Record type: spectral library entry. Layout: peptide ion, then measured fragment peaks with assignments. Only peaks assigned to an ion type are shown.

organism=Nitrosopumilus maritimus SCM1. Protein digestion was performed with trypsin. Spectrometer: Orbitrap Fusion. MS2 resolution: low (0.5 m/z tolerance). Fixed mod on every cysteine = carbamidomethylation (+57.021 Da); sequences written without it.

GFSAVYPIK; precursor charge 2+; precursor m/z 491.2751
- 120.14		50 "imm(F)"
- 129.12		8 "y1-H2O"
- 130.17		8 "y1-NH3"
- 136.14		8 "imm(Y)"
- 147.21		21 "y1"
- 177.15		100 "a2"
- 187.17		5 "b2-H2O"
- 205.12		23 "b2"
- 260.26		7 "y2"
- 274.16		12 "b3-H2O"
- 292.18		8 "b3"
- 339.26		3 "y3-H2O"
- 345.20		8 "b4-H2O"
- 357.30		64 "y3"
- 358.28		12 "y3 M+1"
- 444.26		3 "b5-H2O"
- 502.39		3 "y4-H2O"
- 520.38		35 "y4"
- 521.37		11 "y4 M+1"
- 607.33		5 "b6-H2O"
- 619.43		23 "y5"
- 620.41		8 "y5 M+1"
- 690.48		17 "y6"
- 691.44		6 "y6 M+1"
- 777.49		58 "y7"
- 778.50		30 "y7 M+1"
P(correct): 99%